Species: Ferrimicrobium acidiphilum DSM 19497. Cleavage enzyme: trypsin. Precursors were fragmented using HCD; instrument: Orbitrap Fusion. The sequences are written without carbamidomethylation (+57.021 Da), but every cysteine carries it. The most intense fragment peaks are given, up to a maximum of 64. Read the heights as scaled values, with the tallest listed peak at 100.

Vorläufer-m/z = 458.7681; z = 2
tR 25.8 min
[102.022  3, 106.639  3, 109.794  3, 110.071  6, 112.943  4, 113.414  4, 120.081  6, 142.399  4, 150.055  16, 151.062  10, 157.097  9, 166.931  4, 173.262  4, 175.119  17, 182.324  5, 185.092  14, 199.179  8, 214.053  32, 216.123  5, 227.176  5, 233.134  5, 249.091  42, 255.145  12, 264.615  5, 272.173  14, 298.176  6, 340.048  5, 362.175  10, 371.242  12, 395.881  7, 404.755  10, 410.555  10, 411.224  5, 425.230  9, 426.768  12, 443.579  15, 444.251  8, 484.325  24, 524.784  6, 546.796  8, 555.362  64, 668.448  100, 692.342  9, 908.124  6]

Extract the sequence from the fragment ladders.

From precursor m/z 458.7681 and charge 2+, the neutral mass comes to 915.522 Da.

From a start of water plus a proton (19.018), the y ions read from the C-terminal end:
y1 175.119: +156.101 = R
y2 272.173: +97.054 = P
y3 371.242: +99.069 = V
y4 484.325: +113.083 = L/I
y5 555.362: +71.037 = A
y6 668.448: +113.086 = L/I
Delta (MH+ - last y): 248.08 = a gap that could be M(+15.99) + T

b fragments, read from the N-terminus, starting with one proton (1.007):
b2 249.091: +248.084 = a gap that could be M(+15.99) + T
b3 362.175: +113.084 = L/I

Result: <gap 248.084>LALVPR, incomplete where a mass is shown. Read L as L or I.

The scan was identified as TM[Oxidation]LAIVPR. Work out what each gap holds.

248.084 = TM[Oxidation] (calculated 248.083)
Whole peptide: calculated 915.521 Da, measured 915.522.

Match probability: 0.99
What each peak is: y6 at 668.448, y5 at 555.362, b2 at 249.091, y4 at 484.325, y1 at 175.119, y2 at 272.173, b2-CH4SO at 185.092, precursor-CH4SO^2+ at 426.768, y3 at 371.242, y2-NH3 at 255.145, b3 at 362.175, b3-CH4SO at 298.176